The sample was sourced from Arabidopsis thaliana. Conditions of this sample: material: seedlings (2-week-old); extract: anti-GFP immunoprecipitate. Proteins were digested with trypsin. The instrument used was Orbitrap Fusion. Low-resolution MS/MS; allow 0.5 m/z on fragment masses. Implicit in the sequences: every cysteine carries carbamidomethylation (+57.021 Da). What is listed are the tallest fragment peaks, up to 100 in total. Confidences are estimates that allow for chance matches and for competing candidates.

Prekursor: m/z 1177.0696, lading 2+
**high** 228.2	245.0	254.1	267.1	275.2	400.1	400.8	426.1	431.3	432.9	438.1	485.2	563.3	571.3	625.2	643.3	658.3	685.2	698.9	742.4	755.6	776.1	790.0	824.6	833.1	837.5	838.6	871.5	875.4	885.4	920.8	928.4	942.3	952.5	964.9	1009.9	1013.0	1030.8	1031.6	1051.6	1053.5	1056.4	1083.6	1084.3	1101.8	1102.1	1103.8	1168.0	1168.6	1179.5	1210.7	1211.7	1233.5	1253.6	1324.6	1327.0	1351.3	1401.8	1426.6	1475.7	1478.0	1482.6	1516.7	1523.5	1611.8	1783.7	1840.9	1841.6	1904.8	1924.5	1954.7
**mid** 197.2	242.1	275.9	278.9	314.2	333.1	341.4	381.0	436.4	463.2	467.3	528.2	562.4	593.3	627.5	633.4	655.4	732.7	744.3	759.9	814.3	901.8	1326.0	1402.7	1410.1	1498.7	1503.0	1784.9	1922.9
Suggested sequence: KLSAIGGDEGTAWDDGAYDGVKK
Confidence: firm, 99%
Alternative assignments: none in contention
Precursor mass error: +0.5 ppm; Share of listed intensity explained: 36%; Cleavages seen: 14 of 22; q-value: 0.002; Precursor neutral mass: 2352.125 Da; Order not fixed by the main ion series: K1-L2, G7-D8, W13-D14, G16-D19, G20-V21
What each peak is:
275.2  y2
431.3  y4
837.5  y8
952.5  y9
1253.6  y11
1324.6  y12
1482.6  y14
1611.8  y15
1783.7  y17
1840.9  y18
920.8  y18++
1013.0  y20++
1056.4  y21++
242.1  b2
400.1  b4
742.4  b8
871.5  b9
928.4  b10
1401.8  b14
1516.7  b15
1922.9  b19
1083.6  b12-NH3
1498.7  b15-H2O
1904.8  b19-H2O
627.5  b7 or y11++
1168.0  parent-H2O++
838.6  y8 13C
1402.7  b14 13C